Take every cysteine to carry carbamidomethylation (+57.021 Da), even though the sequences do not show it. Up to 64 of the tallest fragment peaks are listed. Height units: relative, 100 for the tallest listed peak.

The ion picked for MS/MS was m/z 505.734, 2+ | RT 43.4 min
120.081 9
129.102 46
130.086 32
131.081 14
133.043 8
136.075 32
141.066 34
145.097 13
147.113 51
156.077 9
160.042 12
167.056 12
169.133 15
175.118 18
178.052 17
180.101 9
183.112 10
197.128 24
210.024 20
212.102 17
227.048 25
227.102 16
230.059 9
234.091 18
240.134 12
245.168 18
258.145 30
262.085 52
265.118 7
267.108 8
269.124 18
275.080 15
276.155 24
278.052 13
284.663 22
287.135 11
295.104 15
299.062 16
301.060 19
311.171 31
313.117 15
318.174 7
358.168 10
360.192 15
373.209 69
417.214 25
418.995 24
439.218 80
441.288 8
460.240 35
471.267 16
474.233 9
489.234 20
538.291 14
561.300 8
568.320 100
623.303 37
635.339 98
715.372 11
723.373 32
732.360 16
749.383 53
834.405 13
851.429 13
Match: TCNPVYEK 0.99
PTMs: only the fixed ones; Formula: C43H67N11O15S; Calculated monoisotopic mass: 1009.4539 Da; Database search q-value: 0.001; Source protein: Neurogenic locus notch homolog protein 3 (NOTCH3, Q9UM47); Measured neutral mass: 1009.453 Da; Order taken from the database: T1-C2
Peak assignments:
- y5, 635.339
- y3, 439.218
- y6, 749.383
- b2, 262.085
- y1, 147.113
- y1-H2O, 129.102
- immonium Y, 136.075
- y1-NH3, 130.086
- internal-NPV, 311.171
- y2-H2O, 258.145
- y2, 276.155
- internal-PVYE, 489.234
- a2, 234.091
- y6-NH3, 732.360
- internal-PVY, 360.192
- y4, 538.291
- internal-NPVY, 474.233
- immonium C(cam), 133.043
- y5(2+), 318.174
Apparently also in the isolation window: GTQVYSPEK (2+, m/z 504.75): b3 287.135, y3 373.209, y4 460.240, y5 623.303

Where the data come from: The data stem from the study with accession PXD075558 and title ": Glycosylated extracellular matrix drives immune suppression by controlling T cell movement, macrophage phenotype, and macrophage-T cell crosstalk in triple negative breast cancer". Sample: Homo sapiens. The enzyme used for digestion was trypsin. Which instrument? Q Exactive.